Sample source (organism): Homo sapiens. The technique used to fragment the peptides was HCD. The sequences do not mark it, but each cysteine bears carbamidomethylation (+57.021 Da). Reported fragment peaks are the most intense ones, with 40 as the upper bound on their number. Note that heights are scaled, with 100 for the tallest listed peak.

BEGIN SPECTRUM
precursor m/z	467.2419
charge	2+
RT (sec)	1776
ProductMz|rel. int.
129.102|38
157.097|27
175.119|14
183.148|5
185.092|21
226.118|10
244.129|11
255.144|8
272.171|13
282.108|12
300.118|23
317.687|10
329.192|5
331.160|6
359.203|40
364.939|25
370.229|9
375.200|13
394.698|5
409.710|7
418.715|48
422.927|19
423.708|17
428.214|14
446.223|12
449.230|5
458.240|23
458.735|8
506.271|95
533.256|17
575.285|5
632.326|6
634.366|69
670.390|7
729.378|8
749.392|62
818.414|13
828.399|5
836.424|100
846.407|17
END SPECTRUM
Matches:
- PSDKFSPR: near certain
Precursor mass error: -2.5 ppm
Share of listed intensity explained: 74%
Organism: Homo sapiens
Observed mass: 932.469 Da
Residues whose order the peaks leave open: none
Explained peaks: 175.119: y1 | 272.171: y2 | 359.203: y3 | 506.271: y4 | 634.366: y5 | 317.687: y5^2 | 749.392: y6 | 375.200: y6^2 | 836.424: y7 | 418.715: y7^2 | 185.092: b2 | 300.118: b3 | 428.214: b4 | 575.285: b5 | 255.144: y2-NH3 | 818.414: y7-H2O | 409.710: y7-H2O^2 | 282.108: b3-H2O | 157.097: a2 | 458.240: parent-H2O^2 | 244.129: DK internal | 331.160: SDK internal